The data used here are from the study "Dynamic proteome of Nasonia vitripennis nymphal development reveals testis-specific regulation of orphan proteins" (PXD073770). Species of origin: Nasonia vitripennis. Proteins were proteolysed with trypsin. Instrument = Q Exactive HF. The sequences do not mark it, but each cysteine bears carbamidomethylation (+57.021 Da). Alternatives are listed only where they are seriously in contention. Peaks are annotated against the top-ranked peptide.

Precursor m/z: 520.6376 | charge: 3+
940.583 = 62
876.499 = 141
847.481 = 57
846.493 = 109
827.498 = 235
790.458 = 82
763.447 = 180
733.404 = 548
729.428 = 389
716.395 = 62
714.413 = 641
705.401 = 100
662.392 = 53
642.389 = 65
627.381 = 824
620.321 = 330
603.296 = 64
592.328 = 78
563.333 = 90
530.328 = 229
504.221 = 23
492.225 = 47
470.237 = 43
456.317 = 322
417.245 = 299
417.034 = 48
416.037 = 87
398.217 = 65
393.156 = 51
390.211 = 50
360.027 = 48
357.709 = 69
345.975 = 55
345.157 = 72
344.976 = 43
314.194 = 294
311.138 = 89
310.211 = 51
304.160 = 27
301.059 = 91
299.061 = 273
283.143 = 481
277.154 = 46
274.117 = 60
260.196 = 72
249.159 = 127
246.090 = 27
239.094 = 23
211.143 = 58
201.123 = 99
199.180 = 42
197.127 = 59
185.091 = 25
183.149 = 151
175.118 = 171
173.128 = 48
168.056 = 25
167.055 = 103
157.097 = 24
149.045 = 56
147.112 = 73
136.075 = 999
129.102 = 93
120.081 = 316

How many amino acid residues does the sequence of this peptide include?
Number of residues: 13.

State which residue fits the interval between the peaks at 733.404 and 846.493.
Peak-to-peak difference 113.089; matches leucine or isoleucine (L/I), residue mass 113.084.

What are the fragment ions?
120.081 = F immonium, 157.097 = int. SP-CO, 173.128 = int. IS-CO, 175.118 = y1, 183.149 = int. PI-CO, 185.091 = int. SP, 201.123 = int. IS, 211.143 = int. PI, 246.090 = int. NM, 304.160 = y2, 314.194 = y5(2+), 345.157 = int. NMV, 357.709 = y6(2+), 390.211 = b3, 393.156 = int. FNM, 417.245 = y3, 492.225 = int. FNMV, 504.221 = b4-NH3, 530.328 = y4, 592.328 = a5, 603.296 = b5-NH3, 620.321 = b5, 627.381 = y5, 714.413 = y6, 733.404 = b6, 827.498 = y7, 846.493 = b7, 940.583 = y8

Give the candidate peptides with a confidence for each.
KFNMVIISPILER (very high, 99%)

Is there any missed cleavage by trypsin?
1 missed, following K1.

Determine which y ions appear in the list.
y1, y2, y3, y4, y5, y6, y7 and y8.

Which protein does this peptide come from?
Beta-ureidopropionase (100114526, A0A7M7G229), residues 162 to 174.